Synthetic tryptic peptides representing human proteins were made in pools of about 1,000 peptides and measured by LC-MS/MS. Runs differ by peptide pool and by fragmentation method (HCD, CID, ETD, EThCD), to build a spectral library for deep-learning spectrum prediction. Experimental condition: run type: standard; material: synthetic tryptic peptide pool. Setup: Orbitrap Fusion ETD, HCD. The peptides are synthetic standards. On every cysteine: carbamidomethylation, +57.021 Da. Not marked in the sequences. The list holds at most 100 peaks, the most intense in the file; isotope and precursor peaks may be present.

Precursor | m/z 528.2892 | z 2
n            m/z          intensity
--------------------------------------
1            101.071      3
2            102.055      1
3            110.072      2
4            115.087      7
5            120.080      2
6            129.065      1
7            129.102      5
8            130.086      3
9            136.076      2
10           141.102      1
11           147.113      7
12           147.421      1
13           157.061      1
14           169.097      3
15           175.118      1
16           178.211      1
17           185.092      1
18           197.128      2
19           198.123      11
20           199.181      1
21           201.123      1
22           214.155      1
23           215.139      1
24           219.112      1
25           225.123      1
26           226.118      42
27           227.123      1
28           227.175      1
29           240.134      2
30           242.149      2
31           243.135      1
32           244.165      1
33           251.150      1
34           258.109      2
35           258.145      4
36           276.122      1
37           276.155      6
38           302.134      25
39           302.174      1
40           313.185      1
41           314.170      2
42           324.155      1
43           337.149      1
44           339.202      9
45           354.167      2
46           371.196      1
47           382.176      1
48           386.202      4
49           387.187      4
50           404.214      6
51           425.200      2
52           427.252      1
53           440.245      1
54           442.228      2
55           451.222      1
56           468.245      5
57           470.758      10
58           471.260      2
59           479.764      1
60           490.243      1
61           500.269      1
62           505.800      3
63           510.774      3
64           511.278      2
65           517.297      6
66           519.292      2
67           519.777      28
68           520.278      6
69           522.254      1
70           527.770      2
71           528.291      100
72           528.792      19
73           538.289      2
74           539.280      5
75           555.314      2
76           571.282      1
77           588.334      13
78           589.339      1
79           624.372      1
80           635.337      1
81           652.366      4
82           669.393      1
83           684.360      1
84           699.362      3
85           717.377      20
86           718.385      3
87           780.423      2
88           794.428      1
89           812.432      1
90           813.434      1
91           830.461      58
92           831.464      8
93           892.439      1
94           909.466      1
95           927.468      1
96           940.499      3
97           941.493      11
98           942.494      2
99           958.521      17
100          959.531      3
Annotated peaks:
y1 +K	147.113
y2 +E	276.155
y3 +Q	404.214
y4 +L	517.297
y5 +A	588.334
y6 +E	717.377
y7 +L	830.461
y8 +Q	958.521
y8++	479.764
b2 +PQ	226.118
b3 +L	339.202
b4 +E	468.245
b5 +A	539.280
b6 +L	652.366
b7 +Q	780.423
b8 +E	909.466
y1-H2O	129.102
y1-NH3	130.086
y2-H2O	258.145
y3-H2O	386.202
y3-NH3	387.187
y4-NH3	500.269
y6-H2O	699.362
y8-NH3	941.493
y8-H2O++	470.758
b4-NH3	451.222
b5-NH3	522.254
b6-NH3	635.337
b8-NH3	892.439
a2	198.123
a4	440.245
a6	624.372
p-NH3++	519.777
p++	528.291
internal QL-CO	214.155
internal LE-CO	215.139
internal LE-H2O	225.123
internal QL	242.149
internal LE	243.135
internal QE	258.109
internal ALQ	313.185
internal LEA	314.170
internal QLE	371.196
internal LEAL	427.252
internal QLEA	442.228
imm. Q	101.071
imm. E	102.055
b2 isotope	227.123
y8-H2O++ isotope	471.260
p-NH3++ isotope	520.278
p++ isotope	528.792
y5 isotope	589.339
y6 isotope	718.385
y7 isotope	831.464
y8-NH3 isotope	942.494
y8 isotope	959.531
Proposed peptide: PQLEALQEK (99%)
Formula: C46H78N12O16; Calculated mass: 1054.5659 Da; Intensity explained: 84%; Bonds covered: 8 of 8; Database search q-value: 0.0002; Measured neutral mass: 1054.564 Da; Cleavage: one end was not made by the enzyme; Residues whose order the peaks leave open: none